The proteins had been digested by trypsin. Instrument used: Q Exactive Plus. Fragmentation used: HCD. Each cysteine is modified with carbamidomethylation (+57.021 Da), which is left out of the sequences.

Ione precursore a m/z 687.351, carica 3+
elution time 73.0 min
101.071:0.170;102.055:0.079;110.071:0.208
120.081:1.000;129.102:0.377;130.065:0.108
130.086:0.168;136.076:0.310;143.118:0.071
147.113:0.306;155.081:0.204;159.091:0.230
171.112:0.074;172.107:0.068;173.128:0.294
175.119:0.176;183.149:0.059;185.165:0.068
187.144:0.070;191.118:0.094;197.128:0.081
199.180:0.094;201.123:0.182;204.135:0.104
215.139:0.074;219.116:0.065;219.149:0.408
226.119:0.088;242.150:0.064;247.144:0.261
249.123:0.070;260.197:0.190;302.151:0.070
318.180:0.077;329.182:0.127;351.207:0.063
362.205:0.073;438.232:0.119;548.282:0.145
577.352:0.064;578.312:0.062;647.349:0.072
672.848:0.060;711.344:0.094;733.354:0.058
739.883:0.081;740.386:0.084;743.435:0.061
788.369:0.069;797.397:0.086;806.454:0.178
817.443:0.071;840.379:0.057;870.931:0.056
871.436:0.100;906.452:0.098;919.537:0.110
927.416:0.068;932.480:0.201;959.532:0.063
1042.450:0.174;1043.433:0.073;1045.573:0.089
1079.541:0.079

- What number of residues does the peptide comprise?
  The peptide has 18 residues.

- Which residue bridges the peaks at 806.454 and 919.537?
  Between the peaks lies a gap of 113.083, matching leucine or isoleucine (L/I), for which the residue mass is 113.084.

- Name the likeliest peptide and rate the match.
  1) LLNHVTQLVDSESWSFGK (prob. 99%)

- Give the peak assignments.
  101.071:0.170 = imm(Q);102.055:0.079 = imm(E);110.071:0.208 = imm(H)
120.081:1.000 = imm(F);129.102:0.377 = y1-18;130.065:0.108 = unassigned
130.086:0.168 = y1-17;136.076:0.310 = unassigned;143.118:0.071 = unassigned
147.113:0.306 = y1;155.081:0.204 = unassigned;159.091:0.230 = imm(W)
171.112:0.074 = unassigned;172.107:0.068 = unassigned;173.128:0.294 = unassigned
175.119:0.176 = unassigned;183.149:0.059 = unassigned;185.165:0.068 = unassigned
187.144:0.070 = unassigned;191.118:0.094 = unassigned;197.128:0.081 = unassigned
199.180:0.094 = a2;201.123:0.182 = unassigned;204.135:0.104 = y2
215.139:0.074 = unassigned;219.116:0.065 = unassigned;219.149:0.408 = unassigned
226.119:0.088 = unassigned;242.150:0.064 = unassigned;247.144:0.261 = unassigned
249.123:0.070 = unassigned;260.197:0.190 = unassigned;302.151:0.070 = unassigned
318.180:0.077 = unassigned;329.182:0.127 = int VTQ;351.207:0.063 = y3
362.205:0.073 = unassigned;438.232:0.119 = y4;548.282:0.145 = unassigned
577.352:0.064 = b5;578.312:0.062 = unassigned;647.349:0.072 = unassigned
672.848:0.060 = unassigned;711.344:0.094 = y6;733.354:0.058 = y13-18(2+)
739.883:0.081 = unassigned;740.386:0.084 = unassigned;743.435:0.061 = unassigned
788.369:0.069 = unassigned;797.397:0.086 = unassigned;806.454:0.178 = b7
817.443:0.071 = unassigned;840.379:0.057 = y7;870.931:0.056 = unassigned
871.436:0.100 = unassigned;906.452:0.098 = unassigned;919.537:0.110 = b8
927.416:0.068 = y8;932.480:0.201 = unassigned;959.532:0.063 = unassigned
1042.450:0.174 = y9;1043.433:0.073 = unassigned;1045.573:0.089 = unassigned
1079.541:0.079 = unassigned

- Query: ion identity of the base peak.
  What appears at m/z 120.081 is imm(F), namely the immonium ion of phenylalanine.

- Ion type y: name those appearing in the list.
  y1, y2, y3, y4, y6, y7, y8 and y9.